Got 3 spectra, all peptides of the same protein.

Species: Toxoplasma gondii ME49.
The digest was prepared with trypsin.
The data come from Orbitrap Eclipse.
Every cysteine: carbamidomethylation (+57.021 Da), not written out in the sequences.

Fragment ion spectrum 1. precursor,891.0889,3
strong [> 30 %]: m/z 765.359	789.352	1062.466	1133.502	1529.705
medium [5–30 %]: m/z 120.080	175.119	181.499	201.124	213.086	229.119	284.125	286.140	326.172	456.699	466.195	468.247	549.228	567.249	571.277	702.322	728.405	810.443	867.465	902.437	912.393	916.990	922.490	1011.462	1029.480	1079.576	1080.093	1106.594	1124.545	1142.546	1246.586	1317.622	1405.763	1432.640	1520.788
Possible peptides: {"QPEQTCVSVIPDALACLSMCHVR": "99%"}
Marked peaks: 175.119 y1; 201.124 int(LS); 213.086 int(PD); 284.125 int(PDA); 286.140 y4(2+); 326.172 int(IPD); 466.195 b4-NH3; 468.247 int(PDALA); 567.249 y9(2+); 571.277 y4; 702.322 y5; 765.359 y13(2+); 789.352 y6; 902.437 y7; 912.393 b8-H2O; 1011.462 b9-H2O; 1029.480 b9; 1062.466 y8; 1124.545 b10-H2O; 1133.502 y9; 1142.546 b10; 1246.586 y10; 1317.622 y11; 1432.640 y12; 1529.705 y13

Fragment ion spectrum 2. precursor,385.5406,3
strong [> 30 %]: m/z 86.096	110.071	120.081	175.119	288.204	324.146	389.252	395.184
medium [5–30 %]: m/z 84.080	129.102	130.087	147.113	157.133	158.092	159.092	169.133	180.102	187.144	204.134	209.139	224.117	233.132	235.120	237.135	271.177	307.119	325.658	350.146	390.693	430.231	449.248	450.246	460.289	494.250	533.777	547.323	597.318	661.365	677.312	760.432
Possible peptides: {"AWHVNSATLR": "99%"}
Marked peaks: 86.096 immonium L/I; 110.071 immonium H; 158.092 y1-NH3; 159.092 immonium W; 175.119 y1; 209.139 int(HV-CO); 237.135 int(HV); 271.177 y2-NH3; 288.204 y2; 324.146 int(WH); 389.252 y3; 395.184 b3; 449.248 y8(2+); 460.289 y4; 494.250 b4; 533.777 y9-NH3(2+); 547.323 y5; 661.365 y6; 677.312 b6-H2O; 760.432 y7

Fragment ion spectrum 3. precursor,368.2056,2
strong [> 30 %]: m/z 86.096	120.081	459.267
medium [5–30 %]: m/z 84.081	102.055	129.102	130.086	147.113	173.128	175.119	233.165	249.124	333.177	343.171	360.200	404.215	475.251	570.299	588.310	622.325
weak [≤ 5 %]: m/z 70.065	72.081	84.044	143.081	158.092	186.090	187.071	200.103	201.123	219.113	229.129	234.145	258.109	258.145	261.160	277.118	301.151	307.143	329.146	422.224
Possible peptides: {"LFAAGEK": "99%"}
Marked peaks: 84.044 immonium E-H2O; 84.081 immonium K-NH3; 86.096 immonium L/I; 102.055 immonium E; 120.081 immonium F; 129.102 y1-H2O; 130.086 y1-NH3; 143.081 int(AA); 147.113 y1; 187.071 int(GE); 200.103 int(AAG); 219.113 int(FA); 233.165 a2; 258.109 int(AGE); 258.145 y2-H2O; 261.160 b2; 329.146 int(AAGE); 333.177 y3; 404.215 y4; 475.251 y5; 622.325 y6

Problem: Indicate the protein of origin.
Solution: Uncharacterized protein (TGME49_291880, S8EXB5).

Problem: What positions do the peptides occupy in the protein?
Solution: AWHVNSATLR (54-63), QPEQTCVSVIPDALACLSMCHVR (130-152), LFAAGEK (156-162).

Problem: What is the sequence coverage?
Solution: In residues: 40 of 783, or 5%.